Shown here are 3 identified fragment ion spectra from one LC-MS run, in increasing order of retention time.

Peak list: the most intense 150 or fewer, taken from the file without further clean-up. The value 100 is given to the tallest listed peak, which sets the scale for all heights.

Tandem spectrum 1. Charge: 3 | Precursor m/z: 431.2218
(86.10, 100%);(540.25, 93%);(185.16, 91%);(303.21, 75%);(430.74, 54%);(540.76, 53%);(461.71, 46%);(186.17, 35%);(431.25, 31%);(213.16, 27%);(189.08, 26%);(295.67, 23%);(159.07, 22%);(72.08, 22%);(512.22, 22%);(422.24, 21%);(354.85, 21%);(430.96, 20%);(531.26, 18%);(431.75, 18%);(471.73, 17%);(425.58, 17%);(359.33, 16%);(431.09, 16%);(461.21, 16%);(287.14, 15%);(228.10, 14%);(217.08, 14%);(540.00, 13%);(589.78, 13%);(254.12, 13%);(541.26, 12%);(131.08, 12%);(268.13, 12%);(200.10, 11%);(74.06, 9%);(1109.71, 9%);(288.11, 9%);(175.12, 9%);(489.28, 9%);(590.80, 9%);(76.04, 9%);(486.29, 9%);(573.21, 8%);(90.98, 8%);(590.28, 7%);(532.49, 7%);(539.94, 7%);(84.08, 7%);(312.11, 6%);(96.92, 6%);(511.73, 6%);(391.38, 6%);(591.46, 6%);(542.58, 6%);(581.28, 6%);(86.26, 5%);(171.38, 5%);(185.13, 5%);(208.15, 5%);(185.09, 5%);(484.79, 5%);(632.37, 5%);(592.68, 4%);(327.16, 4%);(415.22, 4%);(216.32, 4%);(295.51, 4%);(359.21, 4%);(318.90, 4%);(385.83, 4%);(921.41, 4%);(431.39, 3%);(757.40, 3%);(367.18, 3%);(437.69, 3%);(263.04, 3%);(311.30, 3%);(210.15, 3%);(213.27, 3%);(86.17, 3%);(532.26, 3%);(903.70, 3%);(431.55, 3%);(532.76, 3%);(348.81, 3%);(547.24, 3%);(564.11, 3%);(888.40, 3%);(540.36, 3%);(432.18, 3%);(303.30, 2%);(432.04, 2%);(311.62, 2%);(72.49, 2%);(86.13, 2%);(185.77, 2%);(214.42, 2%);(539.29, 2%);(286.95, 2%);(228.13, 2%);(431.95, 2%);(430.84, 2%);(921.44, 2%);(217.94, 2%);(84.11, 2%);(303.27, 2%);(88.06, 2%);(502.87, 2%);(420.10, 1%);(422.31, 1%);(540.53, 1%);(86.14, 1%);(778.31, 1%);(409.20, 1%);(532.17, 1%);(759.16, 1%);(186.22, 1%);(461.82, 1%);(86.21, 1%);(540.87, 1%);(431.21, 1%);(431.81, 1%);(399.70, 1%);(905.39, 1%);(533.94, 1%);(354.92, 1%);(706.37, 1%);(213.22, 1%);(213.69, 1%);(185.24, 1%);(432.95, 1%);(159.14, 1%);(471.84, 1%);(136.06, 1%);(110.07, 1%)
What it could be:
* LVGTSEDTADKR 0.99
Error: +1.6 ppm; From protein: Glycine dehydrogenase (gcvP1, I3R783); Protein positions: 301-312
Explained peaks: {"72.08": "imm(V)", "74.06": "imm(T)", "84.08": "imm(K-17)", "86.10": "imm(L/I)", "88.06": "y(1)^2", "175.12": "y(1)", "185.16": "a(2)", "189.08": "internal TS", "213.16": "b(2)", "295.67": "y(5)^2", "303.21": "y(2)", "409.20": "y(7)-17^2", "461.21": "y(8)^2", "489.28": "y(4)", "511.73": "y(9)^2", "531.26": "y(10)-18^2", "540.25": "y(10)^2", "581.28": "y(11)-17^2", "589.78": "y(11)^2", "590.28": "y(11)^2 M+1", "921.41": "y(8)"}

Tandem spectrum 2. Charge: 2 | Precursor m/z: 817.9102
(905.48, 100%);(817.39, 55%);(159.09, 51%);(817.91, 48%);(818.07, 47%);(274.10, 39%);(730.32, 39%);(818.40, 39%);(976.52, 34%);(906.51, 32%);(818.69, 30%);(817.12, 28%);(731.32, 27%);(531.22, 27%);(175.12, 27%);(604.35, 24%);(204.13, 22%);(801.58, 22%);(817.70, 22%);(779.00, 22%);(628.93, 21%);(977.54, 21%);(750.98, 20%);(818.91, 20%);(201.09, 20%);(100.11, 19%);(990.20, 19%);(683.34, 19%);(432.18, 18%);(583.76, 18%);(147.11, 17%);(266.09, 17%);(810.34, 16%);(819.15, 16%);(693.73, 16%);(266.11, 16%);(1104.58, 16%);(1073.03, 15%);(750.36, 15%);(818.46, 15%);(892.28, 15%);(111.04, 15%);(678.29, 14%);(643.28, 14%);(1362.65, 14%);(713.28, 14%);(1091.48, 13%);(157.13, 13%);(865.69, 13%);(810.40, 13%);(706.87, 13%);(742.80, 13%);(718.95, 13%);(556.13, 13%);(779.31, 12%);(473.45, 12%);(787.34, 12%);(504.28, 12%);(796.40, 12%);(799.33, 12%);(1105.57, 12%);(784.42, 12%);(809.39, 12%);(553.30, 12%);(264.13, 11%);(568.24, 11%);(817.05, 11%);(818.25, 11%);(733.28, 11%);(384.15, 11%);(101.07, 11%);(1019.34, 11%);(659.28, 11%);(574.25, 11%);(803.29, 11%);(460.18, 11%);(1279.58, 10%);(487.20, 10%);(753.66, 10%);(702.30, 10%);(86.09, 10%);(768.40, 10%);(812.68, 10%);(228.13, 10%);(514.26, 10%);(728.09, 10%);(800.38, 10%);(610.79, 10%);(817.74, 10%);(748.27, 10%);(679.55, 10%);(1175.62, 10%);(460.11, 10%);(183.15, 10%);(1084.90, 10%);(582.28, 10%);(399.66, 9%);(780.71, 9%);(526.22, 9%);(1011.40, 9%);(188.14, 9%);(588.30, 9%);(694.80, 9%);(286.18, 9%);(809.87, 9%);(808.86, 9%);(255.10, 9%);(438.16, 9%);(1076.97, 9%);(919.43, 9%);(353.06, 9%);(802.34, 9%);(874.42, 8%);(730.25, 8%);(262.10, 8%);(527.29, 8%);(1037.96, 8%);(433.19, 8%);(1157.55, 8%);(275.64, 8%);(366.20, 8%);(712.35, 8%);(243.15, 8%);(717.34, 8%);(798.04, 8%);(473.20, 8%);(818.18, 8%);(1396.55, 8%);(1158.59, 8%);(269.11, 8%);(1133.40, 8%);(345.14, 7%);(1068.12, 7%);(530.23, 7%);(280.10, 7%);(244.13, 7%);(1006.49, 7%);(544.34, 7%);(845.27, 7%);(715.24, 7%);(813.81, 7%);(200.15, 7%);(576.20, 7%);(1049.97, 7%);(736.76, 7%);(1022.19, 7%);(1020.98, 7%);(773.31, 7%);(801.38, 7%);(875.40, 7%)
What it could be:
* SGEWAQAPGFQLSTR 0.90
Error: +12.8 ppm; From protein: Protein-export membrane protein SecD (secD, I3R6A1); Protein positions: 308-322
Explained peaks: {"101.07": "imm(Q)", "159.09": "imm(W)", "175.12": "y(1)", "274.10": "b(3)", "460.18": "b(4)", "531.22": "b(5)", "604.35": "y(5)", "659.28": "b(6)", "713.28": "b(7)-17", "730.32": "b(7)", "731.32": "b(7) M+1", "809.39": "precursor-17^2", "810.34": "b(8)-17", "905.48": "y(8)", "976.52": "y(9)", "1104.58": "y(10)", "1158.59": "y(11)-17", "1175.62": "y(11)"}

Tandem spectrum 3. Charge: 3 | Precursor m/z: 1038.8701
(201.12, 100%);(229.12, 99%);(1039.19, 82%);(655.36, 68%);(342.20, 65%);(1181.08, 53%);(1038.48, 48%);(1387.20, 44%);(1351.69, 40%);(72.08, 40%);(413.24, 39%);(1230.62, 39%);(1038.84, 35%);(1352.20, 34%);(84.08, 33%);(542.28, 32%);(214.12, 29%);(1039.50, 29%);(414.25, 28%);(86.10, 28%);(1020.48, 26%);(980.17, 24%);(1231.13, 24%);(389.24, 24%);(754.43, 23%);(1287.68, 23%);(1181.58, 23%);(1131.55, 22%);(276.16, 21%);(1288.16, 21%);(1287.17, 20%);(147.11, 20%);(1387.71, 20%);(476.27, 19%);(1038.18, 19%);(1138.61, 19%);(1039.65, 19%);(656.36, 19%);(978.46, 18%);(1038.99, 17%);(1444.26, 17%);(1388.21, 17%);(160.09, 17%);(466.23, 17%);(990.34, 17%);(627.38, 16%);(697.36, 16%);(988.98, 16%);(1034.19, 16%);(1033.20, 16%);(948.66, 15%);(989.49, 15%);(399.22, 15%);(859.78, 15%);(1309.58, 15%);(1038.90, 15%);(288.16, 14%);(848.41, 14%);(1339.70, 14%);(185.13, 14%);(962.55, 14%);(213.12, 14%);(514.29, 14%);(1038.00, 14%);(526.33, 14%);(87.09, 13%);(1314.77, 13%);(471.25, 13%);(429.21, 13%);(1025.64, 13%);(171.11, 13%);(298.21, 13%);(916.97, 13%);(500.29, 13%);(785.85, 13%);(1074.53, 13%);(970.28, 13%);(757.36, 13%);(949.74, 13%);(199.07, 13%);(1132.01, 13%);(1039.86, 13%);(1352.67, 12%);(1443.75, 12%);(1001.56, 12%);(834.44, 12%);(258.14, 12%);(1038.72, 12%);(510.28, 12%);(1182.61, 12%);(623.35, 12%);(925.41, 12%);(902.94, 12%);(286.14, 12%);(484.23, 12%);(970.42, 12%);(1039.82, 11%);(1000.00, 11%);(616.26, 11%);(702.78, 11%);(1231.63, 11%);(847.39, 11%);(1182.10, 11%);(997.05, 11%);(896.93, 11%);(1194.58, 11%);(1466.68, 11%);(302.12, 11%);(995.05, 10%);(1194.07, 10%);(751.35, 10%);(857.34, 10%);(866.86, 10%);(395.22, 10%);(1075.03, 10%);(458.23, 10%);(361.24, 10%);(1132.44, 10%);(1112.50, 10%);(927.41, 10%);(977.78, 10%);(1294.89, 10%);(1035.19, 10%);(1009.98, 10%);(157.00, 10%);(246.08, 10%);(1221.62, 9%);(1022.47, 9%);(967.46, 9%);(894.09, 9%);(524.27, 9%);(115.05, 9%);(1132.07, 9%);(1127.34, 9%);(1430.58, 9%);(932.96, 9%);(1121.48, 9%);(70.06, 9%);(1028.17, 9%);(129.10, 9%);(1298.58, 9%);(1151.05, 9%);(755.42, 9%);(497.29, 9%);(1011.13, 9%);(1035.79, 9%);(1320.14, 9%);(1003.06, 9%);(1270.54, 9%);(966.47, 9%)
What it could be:
* DLLAELVVDAVLAVKDDDSIDTDNVSIEK 0.99
Error: +0.6 ppm
Explained peaks: {"72.08": "imm(V)", "84.08": "imm(K-17)", "86.10": "imm(L/I)", "129.10": "y(1)-18", "147.11": "y(1)", "201.12": "a(2)", "214.12": "internal NV", "229.12": "b(2)", "258.14": "y(2)-18", "276.16": "y(2)", "298.21": "internal LLA", "342.20": "b(3)", "389.24": "y(3)", "395.22": "b(4)-18", "399.22": "internal DAVL", "413.24": "b(4)", "458.23": "internal VKDD", "476.27": "y(4)", "514.29": "a(5)", "524.27": "b(5)-18", "542.28": "b(5)", "655.36": "b(6)", "656.36": "b(6) M+1", "754.43": "b(7)", "847.39": "y(15)^2", "896.93": "y(16)^2", "988.98": "y(18)^2", "1020.48": "y(9)", "1033.20": "precursor-17^3", "1131.55": "y(21)^2", "1181.08": "y(22)^2", "1181.58": "y(22)^2 M+1", "1221.62": "y(23)-18^2", "1230.62": "y(23)^2", "1231.13": "y(23)^2 M+1", "1231.63": "y(23)^2 M+2", "1287.17": "y(24)^2", "1287.68": "y(24)^2 M+1", "1320.14": "b(25)^2", "1351.69": "y(25)^2", "1352.20": "y(25)^2 M+1", "1387.20": "y(26)^2", "1443.75": "y(27)^2"}

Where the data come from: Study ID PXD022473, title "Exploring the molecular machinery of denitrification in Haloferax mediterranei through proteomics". The sample is from Haloferax mediterranei ATCC 33500. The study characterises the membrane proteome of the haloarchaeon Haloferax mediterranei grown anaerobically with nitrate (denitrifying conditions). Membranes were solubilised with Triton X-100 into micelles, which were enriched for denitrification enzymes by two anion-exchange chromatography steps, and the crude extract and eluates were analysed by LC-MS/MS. The sample: strain: R-4 (ATCC 33500); material: membrane fraction (detergent micelles); genotype: wild type; treatment: anaerobic with 50 mM nitrate (denitrifying); time: 6 days anaerobic incubation; medium: 20% salt water with 0.5% yeast extract; extract: Triton X-100 solubilised membrane proteins; method: reversed-phase peptide LC, positive ESI QTOF, Auto MS/MS. Enzymatic digestion was performed using trypsin. Method used for fragmentation: CID.